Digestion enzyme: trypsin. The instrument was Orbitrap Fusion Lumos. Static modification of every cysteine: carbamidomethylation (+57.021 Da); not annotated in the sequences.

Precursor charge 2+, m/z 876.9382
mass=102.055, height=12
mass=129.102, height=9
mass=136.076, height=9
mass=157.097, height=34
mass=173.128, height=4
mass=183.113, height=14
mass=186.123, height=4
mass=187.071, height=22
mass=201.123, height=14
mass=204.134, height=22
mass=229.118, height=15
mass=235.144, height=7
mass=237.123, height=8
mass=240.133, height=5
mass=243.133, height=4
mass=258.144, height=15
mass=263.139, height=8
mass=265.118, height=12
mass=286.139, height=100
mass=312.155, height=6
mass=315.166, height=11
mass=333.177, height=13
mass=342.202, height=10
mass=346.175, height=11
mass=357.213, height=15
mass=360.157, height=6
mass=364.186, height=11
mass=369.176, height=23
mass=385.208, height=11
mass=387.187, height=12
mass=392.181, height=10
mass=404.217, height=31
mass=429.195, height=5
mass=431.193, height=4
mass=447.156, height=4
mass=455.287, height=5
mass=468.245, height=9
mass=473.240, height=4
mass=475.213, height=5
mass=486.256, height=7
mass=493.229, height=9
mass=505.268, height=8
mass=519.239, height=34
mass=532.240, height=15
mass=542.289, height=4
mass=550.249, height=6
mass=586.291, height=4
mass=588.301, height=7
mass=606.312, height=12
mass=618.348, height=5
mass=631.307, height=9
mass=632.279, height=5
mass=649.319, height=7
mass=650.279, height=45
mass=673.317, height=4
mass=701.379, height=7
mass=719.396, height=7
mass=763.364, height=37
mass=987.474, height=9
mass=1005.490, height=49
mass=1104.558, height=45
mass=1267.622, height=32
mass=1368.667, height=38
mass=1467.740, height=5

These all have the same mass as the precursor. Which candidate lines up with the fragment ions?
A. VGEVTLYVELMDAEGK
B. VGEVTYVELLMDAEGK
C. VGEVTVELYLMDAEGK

VGEVTYVELLMDAEGK, labeled B. Matched b and y fragment ions: 13 for A, 16 for B and 13 for C.

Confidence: 0.99
Fragment ions: 286.139 b3+, 1005.490 y9+, 1104.558 y10+, 650.279 y6+, 1368.667 y12+, 763.364 y7+, 519.239 y5+, 157.097 b2+, 1267.622 y11+, 404.217 y4+, 204.134 y2+, 187.071 internal GE, 258.144 a3+, 357.213 a4+, 229.118 internal EV, 183.113 internal VT-H2O, 201.123 internal VT, 333.177 y3+, 102.055 Imm-E, 387.187 y4-NH3+, 265.118 internal TY, 385.208 b4+, 315.166 y3-H2O+, 364.186 internal VTY, 346.175 internal VTY-H2O, 342.202 internal VEL, 392.181 internal YVE, 468.245 b5-H2O+, 493.229 internal EVTY, 129.102 a2+, 631.307 b6-H2O+, 136.076 Imm-Y, 987.474 y9-H2O+, 237.123 internal TY-CO, 263.139 internal YV, 505.268 internal YVEL, 649.319 b6+, 235.144 internal YV-CO, 486.256 b5+, 360.157 internal LMD, 1467.740 y13+, 455.287 internal VELL, 431.193 internal LMDA, 473.240 internal LLMD, 447.156 internal MDAE, 186.123 y2-H2O+, 243.133 internal EL, 173.128 internal VT-CO